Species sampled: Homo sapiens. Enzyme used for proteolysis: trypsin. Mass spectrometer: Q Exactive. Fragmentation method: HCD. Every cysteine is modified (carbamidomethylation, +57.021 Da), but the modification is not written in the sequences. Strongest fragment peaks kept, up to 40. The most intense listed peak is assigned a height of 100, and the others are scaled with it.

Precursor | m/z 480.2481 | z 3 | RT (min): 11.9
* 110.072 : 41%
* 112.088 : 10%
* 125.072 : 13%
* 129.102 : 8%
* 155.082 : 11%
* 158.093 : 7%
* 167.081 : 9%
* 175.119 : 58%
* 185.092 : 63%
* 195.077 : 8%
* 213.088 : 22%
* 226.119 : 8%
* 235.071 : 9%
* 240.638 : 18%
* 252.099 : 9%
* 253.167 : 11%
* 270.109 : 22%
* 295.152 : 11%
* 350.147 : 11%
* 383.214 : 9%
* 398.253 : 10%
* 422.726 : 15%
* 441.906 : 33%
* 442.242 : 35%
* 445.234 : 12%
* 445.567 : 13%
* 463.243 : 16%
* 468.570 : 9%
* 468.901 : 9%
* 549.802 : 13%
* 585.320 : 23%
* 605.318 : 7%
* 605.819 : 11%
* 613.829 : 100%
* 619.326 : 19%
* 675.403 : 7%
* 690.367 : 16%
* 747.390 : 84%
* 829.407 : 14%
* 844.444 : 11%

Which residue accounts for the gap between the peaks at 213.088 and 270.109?
The gap is 57.021, which matches glycine (G), residue mass 57.021.

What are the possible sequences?
DPGALRPHDPAHR, near certain

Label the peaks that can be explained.
613.829 y11^2+ | 185.092 a2 | 175.119 y1 | 110.072 imm. H | 442.242 y12^3+ isotope | 441.906 y12^3+ | 585.320 y10^2+ | 213.088 b2 | 270.109 b3 | 240.638 y4^2+ | 463.243 y4-NH3 | 422.726 b8^2+ | 829.407 y7 | 549.802 y9^2+ | 155.082 int(PG) | 350.147 int(PHD) | 295.152 y2-NH3 | 844.444 b8 | 112.088 imm. R-NH3 | 398.253 int(GALR) | 252.099 b3-H2O | 383.214 y3 | 195.077 b2-H2O | 226.119 int(PGA) | 158.093 y1-NH3 | 605.318 y11-NH3^2+